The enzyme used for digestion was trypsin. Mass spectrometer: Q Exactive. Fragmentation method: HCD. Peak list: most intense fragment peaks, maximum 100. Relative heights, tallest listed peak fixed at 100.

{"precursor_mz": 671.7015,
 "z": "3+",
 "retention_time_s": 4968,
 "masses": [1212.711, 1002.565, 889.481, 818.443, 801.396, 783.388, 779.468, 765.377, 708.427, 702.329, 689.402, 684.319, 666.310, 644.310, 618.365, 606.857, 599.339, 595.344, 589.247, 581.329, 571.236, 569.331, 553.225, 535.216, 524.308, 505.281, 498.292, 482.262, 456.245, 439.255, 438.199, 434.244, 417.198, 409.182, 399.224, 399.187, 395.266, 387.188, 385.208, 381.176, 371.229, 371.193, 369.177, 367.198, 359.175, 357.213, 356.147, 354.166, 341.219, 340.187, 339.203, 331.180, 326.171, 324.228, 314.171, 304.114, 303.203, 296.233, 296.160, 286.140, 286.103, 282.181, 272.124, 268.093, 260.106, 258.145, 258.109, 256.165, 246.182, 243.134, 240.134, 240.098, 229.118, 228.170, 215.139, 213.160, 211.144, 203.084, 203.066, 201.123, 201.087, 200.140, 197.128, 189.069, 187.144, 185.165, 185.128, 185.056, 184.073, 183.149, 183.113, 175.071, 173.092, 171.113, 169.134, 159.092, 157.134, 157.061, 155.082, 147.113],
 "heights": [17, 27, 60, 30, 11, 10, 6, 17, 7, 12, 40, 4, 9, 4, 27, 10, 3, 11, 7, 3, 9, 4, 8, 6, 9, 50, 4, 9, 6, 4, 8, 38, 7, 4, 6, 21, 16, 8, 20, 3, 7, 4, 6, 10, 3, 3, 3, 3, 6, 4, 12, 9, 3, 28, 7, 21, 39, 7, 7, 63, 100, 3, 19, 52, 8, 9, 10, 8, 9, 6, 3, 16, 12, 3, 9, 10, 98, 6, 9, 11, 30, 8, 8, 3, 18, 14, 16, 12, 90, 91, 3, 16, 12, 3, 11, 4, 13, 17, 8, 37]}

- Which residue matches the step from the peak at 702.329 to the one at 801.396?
  The observed gap, 99.067, agrees with the residue mass of valine (V), 99.068.

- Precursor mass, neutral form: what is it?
  2012.083 Da, found by subtracting 1.00728 from the m/z and multiplying the difference by 3.

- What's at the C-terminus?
  Lysine, i.e. K.

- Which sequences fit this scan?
  DSTLGDLVPLIAEALAMGVK
P(correct): 0.99

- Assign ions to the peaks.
  286.103 b(3)-H2O; 286.140 LGD internal; 889.481 y(9); 505.281 y(5); 689.402 y(7); 303.203 y(3); 434.244 y(4); 147.113 y(1); 818.443 y(8); 324.228 PLI internal; 1002.565 y(10); 618.365 y(6); 304.114 b(3); 399.187 b(4)-H2O; 385.208 GDLV internal; 272.124 AEA internal; 1212.711 y(12); 395.266 PLIA internal; 175.071 a(2); 702.329 b(7); 185.056 b(2)-H2O; 595.344 PLIAEA internal; 801.396 b(8); 606.857 y(12)^2+; 783.388 b(8)-H2O; 203.066 b(2); 246.182 y(2); 571.236 b(6)-H2O; 524.308 PLIAE internal; 260.106 AMG internal; 387.188 TLGD internal; 256.165 ALA internal; 589.247 b(6); 296.160 IAE-H2O internal; 314.171 IAE internal; 417.198 b(4); 399.224 LGDL internal; 684.319 b(7)-H2O; 228.170 y(2)-H2O; 359.175 AMGV internal

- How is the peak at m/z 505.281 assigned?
  That's y(5) at m/z 505.281, in other words the last 5 residues (AMGVK), charge 1+.

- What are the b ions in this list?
  b2, b3, b4, b6, b7 and b8.

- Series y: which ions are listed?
  y1, y2, y3, y4, y5, y6, y7, y8, y9, y10 and y12.